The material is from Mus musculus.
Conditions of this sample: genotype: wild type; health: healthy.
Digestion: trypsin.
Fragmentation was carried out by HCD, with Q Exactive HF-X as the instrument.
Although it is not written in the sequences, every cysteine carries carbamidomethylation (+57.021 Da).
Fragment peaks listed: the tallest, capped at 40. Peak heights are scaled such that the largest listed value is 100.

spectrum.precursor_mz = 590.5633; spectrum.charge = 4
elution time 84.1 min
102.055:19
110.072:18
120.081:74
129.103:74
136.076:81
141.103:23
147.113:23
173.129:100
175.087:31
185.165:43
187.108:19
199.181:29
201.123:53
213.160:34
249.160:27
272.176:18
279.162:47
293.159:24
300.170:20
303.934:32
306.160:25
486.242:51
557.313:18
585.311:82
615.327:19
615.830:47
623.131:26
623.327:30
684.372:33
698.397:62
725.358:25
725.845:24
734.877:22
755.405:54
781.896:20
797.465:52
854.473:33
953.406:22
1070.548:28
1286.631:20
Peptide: TRNNVLVLYSESEVAAESHLK (prob. 99%)
PTMs: none
Chemical formula: C102H167N29O35
Precursor mass error: +2.6 ppm
Share of listed intensity explained: 52%
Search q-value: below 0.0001
Protein: Protein disulfide-isomerase A5 (Pdia5, Q921X9)
Position in protein: 43-63
Stretches of unproven order: T1-N4, L8-Y9, S10-E11, S12-E13, A16-L20
Peak labels:
102.055: imm E
110.072: imm H
129.103: y1-H2O
136.076: imm Y
147.113: y1
185.165: VL-CO internal
213.160: VL internal
293.159: b5^2
486.242: b4
557.313: a5
585.311: b5
684.372: y6
698.397: b6
755.405: y7
781.896: y14^2
797.465: b7
854.473: y8
1070.548: y10
1286.631: y12